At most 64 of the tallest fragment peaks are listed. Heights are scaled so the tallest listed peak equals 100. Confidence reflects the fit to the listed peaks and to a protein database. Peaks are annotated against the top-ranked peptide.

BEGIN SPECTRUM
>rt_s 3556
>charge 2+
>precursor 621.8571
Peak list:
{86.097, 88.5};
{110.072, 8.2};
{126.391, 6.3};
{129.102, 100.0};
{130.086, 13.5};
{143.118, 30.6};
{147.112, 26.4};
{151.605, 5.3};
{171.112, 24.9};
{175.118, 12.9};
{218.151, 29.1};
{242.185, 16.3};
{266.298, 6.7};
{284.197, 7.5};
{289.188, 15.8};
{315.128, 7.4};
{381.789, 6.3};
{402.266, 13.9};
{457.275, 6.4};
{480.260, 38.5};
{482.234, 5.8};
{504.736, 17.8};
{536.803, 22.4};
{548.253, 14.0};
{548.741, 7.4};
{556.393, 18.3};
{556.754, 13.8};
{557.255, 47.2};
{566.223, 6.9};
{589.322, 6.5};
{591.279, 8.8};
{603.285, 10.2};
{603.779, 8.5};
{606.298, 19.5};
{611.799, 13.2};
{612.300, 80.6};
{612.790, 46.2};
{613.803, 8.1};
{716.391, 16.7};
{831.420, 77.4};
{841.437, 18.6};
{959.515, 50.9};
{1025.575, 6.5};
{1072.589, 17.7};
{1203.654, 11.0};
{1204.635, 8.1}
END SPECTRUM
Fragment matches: 147.112 y1 | 218.151 y2 | 289.188 y3 | 402.266 y4 | 716.391 y7 | 831.420 y8 | 959.515 y9 | 480.260 y9++ | 1072.589 y10 | 536.803 y10++ | 171.112 b2 | 284.197 b3 | 841.437 b8 | 1025.575 b10 | 129.102 y1-H2O | 130.086 y1-NH3 | 143.118 a2 | 242.185 IK internal | 315.128 DAQ internal | 86.097 Imm-L/I
Proposed sequence: GIIKDAQDLAAK 0.99
Monoisotopic mass: 1241.6980 Da
Precursor mass error: +1.4 ppm
Share of listed intensity explained: 61%
Bonds covered: 8 of 11
Protein match: Arginine decarboxylase (BATR1942_05090, A0ABM5LW50)
Taxon: Bacillus atrophaeus
Order taken from the database: G1-I2, A6-D8

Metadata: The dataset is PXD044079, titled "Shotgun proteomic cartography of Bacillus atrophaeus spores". Taxon: Bacillus atrophaeus ATCC 9372. The protease here was trypsin. For these measurements the instrument was Q Exactive HF.